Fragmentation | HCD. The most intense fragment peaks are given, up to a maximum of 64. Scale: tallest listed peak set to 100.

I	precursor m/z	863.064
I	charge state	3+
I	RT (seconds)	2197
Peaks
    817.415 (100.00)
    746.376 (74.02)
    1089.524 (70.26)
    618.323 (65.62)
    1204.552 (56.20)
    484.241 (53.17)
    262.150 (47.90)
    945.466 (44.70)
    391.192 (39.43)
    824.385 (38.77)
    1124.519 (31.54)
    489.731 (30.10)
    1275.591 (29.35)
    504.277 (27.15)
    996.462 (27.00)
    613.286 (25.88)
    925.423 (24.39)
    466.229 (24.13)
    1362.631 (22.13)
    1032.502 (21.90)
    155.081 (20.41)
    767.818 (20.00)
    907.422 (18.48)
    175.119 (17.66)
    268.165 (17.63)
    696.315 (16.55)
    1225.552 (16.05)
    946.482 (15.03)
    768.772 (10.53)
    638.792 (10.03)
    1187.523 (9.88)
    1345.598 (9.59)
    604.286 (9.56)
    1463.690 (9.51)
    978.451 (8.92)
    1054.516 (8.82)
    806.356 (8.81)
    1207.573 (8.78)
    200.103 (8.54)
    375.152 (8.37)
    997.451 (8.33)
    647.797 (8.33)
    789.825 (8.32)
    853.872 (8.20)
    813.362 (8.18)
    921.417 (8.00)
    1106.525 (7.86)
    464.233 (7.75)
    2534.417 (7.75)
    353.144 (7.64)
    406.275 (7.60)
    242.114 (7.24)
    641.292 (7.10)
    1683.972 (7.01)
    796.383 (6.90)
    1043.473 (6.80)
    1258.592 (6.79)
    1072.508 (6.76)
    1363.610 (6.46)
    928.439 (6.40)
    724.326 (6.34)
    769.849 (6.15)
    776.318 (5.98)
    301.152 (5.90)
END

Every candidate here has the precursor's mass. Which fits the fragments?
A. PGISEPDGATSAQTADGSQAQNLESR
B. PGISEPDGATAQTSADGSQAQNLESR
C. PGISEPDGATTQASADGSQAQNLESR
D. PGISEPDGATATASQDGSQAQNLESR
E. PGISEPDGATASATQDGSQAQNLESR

Select B (PGISEPDGATAQTSADGSQAQNLESR). A count of matched b and y ions gives 18 for A, 22 for B, 20 for C, 19 for D and 19 for E.

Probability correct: 99%
Peak assignments: 175.119 = y1; 262.150 = y2; 391.192 = y3; 504.277 = y4; 618.323 = y5; 746.376 = y6; 817.415 = y7; 945.466 = y8; 1032.502 = y9; 1089.524 = y10; 1204.552 = y11; 1275.591 = y12; 1362.631 = y13; 155.081 = b2; 268.165 = b3; 484.241 = b5; 696.315 = b7; 824.385 = b9; 925.423 = b10; 996.462 = b11; 1124.519 = b12; 1225.552 = b13; 301.152 = y5-NH3(2+); 928.439 = y8-NH3; 464.233 = y8-H2O(2+); 1072.508 = y10-NH3; 1187.523 = y11-NH3; 1345.598 = y13-NH3; 1043.473 = y21-H2O(2+); 466.229 = b5-H2O; 806.356 = b9-H2O; 907.422 = b10-H2O; 978.451 = b11-H2O; 796.383 = a9; 200.103 = AQ internal; 375.152 = TSAD internal